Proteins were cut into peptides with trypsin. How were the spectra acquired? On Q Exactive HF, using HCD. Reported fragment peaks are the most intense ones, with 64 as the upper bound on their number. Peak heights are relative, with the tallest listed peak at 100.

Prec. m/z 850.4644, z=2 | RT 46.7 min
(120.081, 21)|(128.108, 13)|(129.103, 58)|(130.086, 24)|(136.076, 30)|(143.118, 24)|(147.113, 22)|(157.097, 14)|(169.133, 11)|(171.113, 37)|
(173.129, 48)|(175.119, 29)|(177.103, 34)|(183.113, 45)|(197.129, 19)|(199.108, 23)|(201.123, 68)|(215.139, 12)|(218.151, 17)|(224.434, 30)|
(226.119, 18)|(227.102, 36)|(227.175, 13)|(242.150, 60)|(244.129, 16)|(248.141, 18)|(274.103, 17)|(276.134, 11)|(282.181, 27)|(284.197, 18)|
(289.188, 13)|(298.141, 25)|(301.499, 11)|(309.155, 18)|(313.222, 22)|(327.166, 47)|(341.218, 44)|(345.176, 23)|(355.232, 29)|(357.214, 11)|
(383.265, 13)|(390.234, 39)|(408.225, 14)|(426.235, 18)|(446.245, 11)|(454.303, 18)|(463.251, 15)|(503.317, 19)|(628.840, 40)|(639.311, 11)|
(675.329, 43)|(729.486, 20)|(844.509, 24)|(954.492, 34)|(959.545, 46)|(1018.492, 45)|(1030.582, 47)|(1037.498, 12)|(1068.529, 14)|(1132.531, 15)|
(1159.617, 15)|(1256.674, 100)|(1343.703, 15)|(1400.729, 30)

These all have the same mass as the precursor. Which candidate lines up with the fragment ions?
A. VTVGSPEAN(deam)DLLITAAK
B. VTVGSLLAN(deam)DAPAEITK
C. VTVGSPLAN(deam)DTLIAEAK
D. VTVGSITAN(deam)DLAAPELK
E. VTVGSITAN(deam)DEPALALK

Answer: A, VTVGSPEAN(deam)DLLITAAK. b and y ions that find a matching peak: 16 for A, 7 for B, 9 for C, 7 for D and 7 for E.

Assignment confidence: 99%
Peaks accounted for:
y_12+: 1256.674
b_2+: 201.123
y_1-H2O+: 129.103
a_2+: 173.129
y_10+: 1030.582
y_9+: 959.545
b_2-H2O+: 183.113
y_12++: 628.840
y_4+: 390.234
PE internal: 227.102
y_14+: 1400.729
b_3-H2O+: 282.181
PEA internal: 298.141
y_8+: 844.509
y_1-NH3+: 130.086
PE-CO internal: 199.108
TVGS internal: 345.176
y_1+: 147.113
y_7+: 729.486
y_5+: 503.317
IT-H2O internal: 197.129
b_5-H2O+: 426.235
VGS-H2O internal: 226.119
y_2+: 218.151
VGS internal: 244.129
y_11+: 1159.617
y_13+: 1343.703
VG internal: 157.097
y_3+: 289.188
LL internal: 227.175
IT internal: 215.139
b_4+: 357.214